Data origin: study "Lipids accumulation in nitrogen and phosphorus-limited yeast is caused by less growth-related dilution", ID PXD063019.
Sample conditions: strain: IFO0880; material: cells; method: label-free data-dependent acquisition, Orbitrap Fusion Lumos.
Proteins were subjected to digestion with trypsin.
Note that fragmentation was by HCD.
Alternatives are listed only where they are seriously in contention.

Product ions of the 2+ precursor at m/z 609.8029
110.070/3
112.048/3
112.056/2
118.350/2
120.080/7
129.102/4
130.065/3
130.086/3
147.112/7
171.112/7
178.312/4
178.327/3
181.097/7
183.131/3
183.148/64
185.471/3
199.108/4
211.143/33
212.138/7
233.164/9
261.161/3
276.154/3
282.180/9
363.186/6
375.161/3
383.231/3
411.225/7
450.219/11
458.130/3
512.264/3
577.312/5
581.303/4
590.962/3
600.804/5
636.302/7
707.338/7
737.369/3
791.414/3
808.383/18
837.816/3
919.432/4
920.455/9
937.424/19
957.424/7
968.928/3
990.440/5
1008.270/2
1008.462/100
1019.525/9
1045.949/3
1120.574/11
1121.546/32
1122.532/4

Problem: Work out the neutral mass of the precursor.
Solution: First m/z − 1.00728, then × 2: 1217.591 Da.

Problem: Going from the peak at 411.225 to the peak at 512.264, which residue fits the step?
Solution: Subtraction gives 101.039, which matches the residue mass of threonine (T) (101.048).

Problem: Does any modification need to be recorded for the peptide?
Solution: No reportable modification.

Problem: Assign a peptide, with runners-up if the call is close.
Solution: PLAETAWSSEK - 0.99

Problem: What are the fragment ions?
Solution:
147.112  y1
276.154  y2
363.186  y3
450.219  y4
636.302  y5
707.338  y6
808.383  y7
937.424  y8
1008.462  y9
1121.546  y10
211.143  b2
282.180  b3
411.225  b4
512.264  b5
129.102  y1-H2O
130.086  y1-NH3
990.440  y9-H2O
183.148  a2
383.231  a4
600.804  parent-H2O++

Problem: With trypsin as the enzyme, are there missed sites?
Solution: Missed cleavages: none.